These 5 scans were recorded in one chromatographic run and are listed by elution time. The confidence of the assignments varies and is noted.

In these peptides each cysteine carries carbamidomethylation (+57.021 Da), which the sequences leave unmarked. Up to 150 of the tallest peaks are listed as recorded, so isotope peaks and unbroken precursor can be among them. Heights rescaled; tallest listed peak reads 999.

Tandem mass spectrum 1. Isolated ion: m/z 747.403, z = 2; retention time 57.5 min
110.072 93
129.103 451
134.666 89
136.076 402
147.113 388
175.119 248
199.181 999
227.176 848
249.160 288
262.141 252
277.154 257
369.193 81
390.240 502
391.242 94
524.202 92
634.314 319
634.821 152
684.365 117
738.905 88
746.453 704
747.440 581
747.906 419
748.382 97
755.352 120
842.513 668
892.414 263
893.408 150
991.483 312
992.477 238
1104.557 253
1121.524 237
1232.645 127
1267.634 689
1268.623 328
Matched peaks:
* 147.113 = y1
* 262.141 = y2
* 755.352 = y6
* 892.414 = y7
* 991.483 = y8
* 1267.634 = y10
* 634.314 = y10^2+
* 227.176 = b2
* 390.240 = b3
* 1104.557 = b9
* 1232.645 = b10
* 129.103 = y1-H2O
* 199.181 = a2
* 249.160 = internal IY-CO
* 277.154 = internal IY
* 110.072 = imm(H)
* 136.076 = imm(Y)
* 391.242 = b3 isotope
* 634.821 = y10^2+ isotope
* 992.477 = y8 isotope
Suggested sequence: IIYIVHDEVKDK with a sodium ion in place of a proton (+21.982 Da); the site is not settled, probability 0.90

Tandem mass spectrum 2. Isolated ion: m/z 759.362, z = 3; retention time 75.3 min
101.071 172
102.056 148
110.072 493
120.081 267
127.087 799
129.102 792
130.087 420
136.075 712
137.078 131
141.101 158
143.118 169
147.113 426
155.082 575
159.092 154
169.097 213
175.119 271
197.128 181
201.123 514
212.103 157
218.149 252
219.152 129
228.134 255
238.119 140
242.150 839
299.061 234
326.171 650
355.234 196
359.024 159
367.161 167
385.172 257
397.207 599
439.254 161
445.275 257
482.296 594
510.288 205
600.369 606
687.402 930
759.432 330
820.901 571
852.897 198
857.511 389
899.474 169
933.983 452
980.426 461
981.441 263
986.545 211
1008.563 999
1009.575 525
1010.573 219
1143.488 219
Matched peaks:
* 147.113 = y1
* 218.149 = y2
* 445.275 = y4
* 687.402 = y6
* 857.511 = y8
* 986.545 = y9
* 155.082 = b2
* 385.172 = b4
* 980.426 = b9
* 1143.488 = b10
* 129.102 = y1-H2O
* 130.087 = y1-NH3
* 201.123 = y2-NH3
* 238.119 = b3-H2O
* 367.161 = b4-H2O
* 127.087 = a2
* 228.134 = a3
* 101.071 = imm(Q)
* 102.056 = imm(E)
* 110.072 = imm(H)
* 136.075 = imm(Y)
* 137.078 = imm(Y) isotope
Suggested sequence: [Delta:H(2)C(2)]-GATELTHEDYM[Oxidation]EGILEVQAK, probability 0.85; or other, probability 0.15

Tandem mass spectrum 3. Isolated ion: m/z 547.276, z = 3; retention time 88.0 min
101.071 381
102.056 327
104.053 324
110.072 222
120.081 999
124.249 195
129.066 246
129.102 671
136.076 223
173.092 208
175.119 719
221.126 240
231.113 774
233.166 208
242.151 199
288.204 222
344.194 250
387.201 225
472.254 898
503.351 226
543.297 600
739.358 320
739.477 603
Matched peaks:
* 739.358 = y6
* 231.113 = b2
* 344.194 = b3
* 472.254 = b4
* 543.297 = b5
* 129.102 = y1-H2O
* 242.151 = internal IQ
* 101.071 = imm(Q)
* 104.053 = imm(M)
* 120.081 = imm(F)
Suggested sequence: [Delta:H(2)C(2)]-FGIQAQMVTTDFQK, probability 0.40; or other, probability 0.60

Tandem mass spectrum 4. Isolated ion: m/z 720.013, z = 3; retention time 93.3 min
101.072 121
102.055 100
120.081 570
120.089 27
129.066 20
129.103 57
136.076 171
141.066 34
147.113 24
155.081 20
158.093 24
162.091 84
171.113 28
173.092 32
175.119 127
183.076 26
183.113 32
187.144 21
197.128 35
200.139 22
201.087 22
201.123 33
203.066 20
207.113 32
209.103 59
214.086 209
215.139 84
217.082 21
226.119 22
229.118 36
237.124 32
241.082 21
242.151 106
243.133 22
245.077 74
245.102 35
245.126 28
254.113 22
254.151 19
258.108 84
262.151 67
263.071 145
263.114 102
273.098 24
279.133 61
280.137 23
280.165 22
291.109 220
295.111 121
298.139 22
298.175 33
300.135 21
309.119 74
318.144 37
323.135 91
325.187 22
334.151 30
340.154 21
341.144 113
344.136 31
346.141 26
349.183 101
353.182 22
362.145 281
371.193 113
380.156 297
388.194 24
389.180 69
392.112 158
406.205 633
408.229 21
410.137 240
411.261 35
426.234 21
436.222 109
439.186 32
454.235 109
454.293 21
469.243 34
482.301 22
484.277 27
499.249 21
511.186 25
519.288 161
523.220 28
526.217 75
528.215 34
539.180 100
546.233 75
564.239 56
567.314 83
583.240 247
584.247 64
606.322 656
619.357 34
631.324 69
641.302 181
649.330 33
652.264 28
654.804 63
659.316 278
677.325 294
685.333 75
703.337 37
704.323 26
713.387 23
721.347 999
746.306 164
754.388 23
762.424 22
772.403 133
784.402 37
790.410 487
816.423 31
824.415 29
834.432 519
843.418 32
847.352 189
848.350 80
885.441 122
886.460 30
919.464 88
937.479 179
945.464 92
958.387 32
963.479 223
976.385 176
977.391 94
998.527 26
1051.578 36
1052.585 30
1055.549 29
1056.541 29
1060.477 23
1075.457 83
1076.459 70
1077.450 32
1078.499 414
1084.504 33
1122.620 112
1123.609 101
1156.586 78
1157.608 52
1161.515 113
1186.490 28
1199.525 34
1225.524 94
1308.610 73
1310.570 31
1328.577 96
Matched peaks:
* 147.113 = y1
* 439.186 = y3
* 526.217 = y4
* 583.240 = y5
* 746.306 = y6
* 847.352 = y7
* 976.385 = y8
* 1075.457 = y9
* 201.087 = b2
* 713.387 = b7
* 129.103 = y1-H2O
* 958.387 = y8-H2O
* 1186.490 = y10-NH3
* 183.076 = b2-H2O
* 254.113 = b3-H2O
* 341.144 = b4-H2O
* 454.235 = b5-H2O
* 567.314 = b6-H2O
* 824.415 = b8-H2O
* 102.055 = a1
* 173.092 = a2
* 101.072 = imm(Q)
* 136.076 = imm(Y)
* 584.247 = y5 isotope
* 848.350 = y7 isotope
* 977.391 = y8 isotope
* 1076.459 = y9 isotope
Suggested sequence: EAASILQELQVETYGSM[Dioxidation]EK, probability 0.40; or other, probability 0.60

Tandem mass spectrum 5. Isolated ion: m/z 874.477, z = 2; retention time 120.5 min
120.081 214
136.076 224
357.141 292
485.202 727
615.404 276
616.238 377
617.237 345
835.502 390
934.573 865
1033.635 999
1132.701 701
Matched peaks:
* 835.502 = y7
* 934.573 = y8
* 1033.635 = y9
* 1132.701 = y10
* 357.141 = b3
* 485.202 = b4
* 616.238 = b5
* 136.076 = imm(Y)
Suggested sequence: [Delta:H(2)C(2)]-TNDQMVVVYLASLIR, probability 0.40; or other, probability 0.60

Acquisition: The analysed material came from Homo sapiens. Formaldehyde cross-linking, lysis with bortezomib, anti-FLAG agarose pull-down, 3xFLAG peptide elution, decrosslinking in LDS buffer, short SDS-PAGE, in-gel trypsin digestion, LC-MS/MS on Q Exactive. Experimental condition: strain: HCT116; material: cells; genotype: PSMD6-EGFP-3xFLAG knock-in (homozygous); treatment: formaldehyde cross-linking 0.2%; extract: anti-FLAG pull-down, FLAG peptide elution. The digestion used trypsin. Setup: Q Exactive, HCD.